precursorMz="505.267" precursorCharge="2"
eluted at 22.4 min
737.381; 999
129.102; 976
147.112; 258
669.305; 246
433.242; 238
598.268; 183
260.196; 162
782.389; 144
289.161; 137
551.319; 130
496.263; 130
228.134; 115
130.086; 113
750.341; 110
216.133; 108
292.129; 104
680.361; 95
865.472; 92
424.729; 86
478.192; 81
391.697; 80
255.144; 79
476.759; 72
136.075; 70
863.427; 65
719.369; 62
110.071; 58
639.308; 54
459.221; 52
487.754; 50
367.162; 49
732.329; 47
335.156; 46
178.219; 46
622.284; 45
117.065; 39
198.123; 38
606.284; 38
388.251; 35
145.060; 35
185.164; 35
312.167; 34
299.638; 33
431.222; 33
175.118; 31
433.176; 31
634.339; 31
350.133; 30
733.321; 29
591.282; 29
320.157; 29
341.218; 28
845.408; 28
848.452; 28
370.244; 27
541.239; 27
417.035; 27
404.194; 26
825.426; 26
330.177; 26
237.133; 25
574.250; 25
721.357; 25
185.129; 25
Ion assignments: 147.11 (y1 +K); 260.20 (y2 +I); 388.25 (y3 +Q); 551.32 (y4 +Y); 680.36 (y5 +E); 737.38 (y6 +G); 865.47 (y7 +K); 433.24 (y7²⁺); 476.76 (y8²⁺ +S); 145.06 (b2 +GS); 330.18 (b4 +KG); 459.22 (b5 +E); 622.28 (b6 +Y); 750.34 (b7 +Q); 863.43 (b8 +I); 129.10 (y1-H2O); 130.09 (y1-NH3); 370.24 (y3-H2O); 719.37 (y6-H2O); 848.45 (y7-NH3); 424.73 (y7-NH3²⁺); 255.14 (b3-H2O); 312.17 (b4-H2O); 732.33 (b7-H2O); 733.32 (b7-NH3); 367.16 (b7-NH3²⁺); 845.41 (b8-H2O); 117.07 (a2); 431.22 (a5); 496.26 (precursor-H2O²⁺); 198.12 (int(SK-H2O)); 216.13 (int(SK)); 292.13 (int(YQ)); 350.13 (int(GEY)); 478.19 (int(GEYQ)); 136.08 (immonium Y)
Call: GSKGEYQIK
Posterior probability: 99%
PTMs: none
Cleavages seen: 8 of 8
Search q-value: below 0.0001
Protein: Inward rectifier potassium channel 13 (KCNJ13, O60928)
Probable co-eluting peptide: AGVLAGHDNR (2+), giving 175.12 (y1); 228.13 (b3); 289.16 (y2); 341.22 (b4); 598.27 (y5); 669.31 (y6); 782.39 (y7)

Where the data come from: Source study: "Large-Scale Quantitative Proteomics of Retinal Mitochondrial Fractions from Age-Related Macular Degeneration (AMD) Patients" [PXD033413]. Sampled organism(s): Homo sapiens. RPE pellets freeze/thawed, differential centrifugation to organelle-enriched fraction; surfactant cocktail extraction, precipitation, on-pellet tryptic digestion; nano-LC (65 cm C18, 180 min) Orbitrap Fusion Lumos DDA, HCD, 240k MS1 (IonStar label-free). Experimental condition: material: retinal pigment epithelium, organelle-enriched fraction; clinical group: early AMD (Minnesota Grading System stage 2). The digest was prepared with trypsin. The instrument in this experiment was Orbitrap Fusion Lumos.